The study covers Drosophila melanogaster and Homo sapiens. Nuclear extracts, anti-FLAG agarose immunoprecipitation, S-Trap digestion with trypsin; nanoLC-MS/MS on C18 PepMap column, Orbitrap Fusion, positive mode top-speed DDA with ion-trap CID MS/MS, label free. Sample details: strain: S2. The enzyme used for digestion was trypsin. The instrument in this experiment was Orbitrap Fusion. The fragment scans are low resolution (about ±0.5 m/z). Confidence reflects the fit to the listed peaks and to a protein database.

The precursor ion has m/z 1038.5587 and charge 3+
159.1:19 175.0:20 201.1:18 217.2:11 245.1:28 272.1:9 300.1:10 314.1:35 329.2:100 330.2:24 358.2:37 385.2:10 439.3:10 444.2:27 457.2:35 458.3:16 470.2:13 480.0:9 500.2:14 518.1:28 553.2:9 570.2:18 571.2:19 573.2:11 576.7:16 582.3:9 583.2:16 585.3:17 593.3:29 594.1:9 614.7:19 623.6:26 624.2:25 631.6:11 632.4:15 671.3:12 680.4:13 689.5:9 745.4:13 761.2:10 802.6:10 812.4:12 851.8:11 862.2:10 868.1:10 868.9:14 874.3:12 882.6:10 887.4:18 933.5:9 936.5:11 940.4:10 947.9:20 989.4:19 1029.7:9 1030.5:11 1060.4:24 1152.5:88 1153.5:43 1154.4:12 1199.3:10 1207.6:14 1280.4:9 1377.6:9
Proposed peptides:
1. TLQHLPATATETLPFLVQPDQEILQPGR: 99%
Modifications: none
Chemical formula: C140H225N37O43
Monoisotopic mass: 3112.6557 Da
Error: -0.5 ppm
Bond coverage: 14 of 27
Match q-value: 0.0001
Protein: Mediator of RNA polymerase II transcription subunit 14 (MED14, Q9W0P8)
Location: 491-518
Measured neutral mass: 3112.654 Da
Order taken from the database: T1-L5, P6-A7, T8-A9, T10-E11, T12-L13, P14-L16, V17-Q18, E22-I23, P26-G27
Peak identities: y1 = 175.0, y3 = 329.2, y4 = 457.2, y5-NH3 = 553.2, y5 = 570.2, b11^2 = 582.3, b5 = 593.3, b5 13C = 594.1, b13^2 = 689.5, b7 = 761.2, b15-H2O^2 = 802.6, y7 = 812.4, b16^2 = 868.1, y15^2 = 868.9, b9 = 933.5, y8 = 940.4, b19^2 = 1030.5, y10 = 1152.5, y10 13C = 1153.5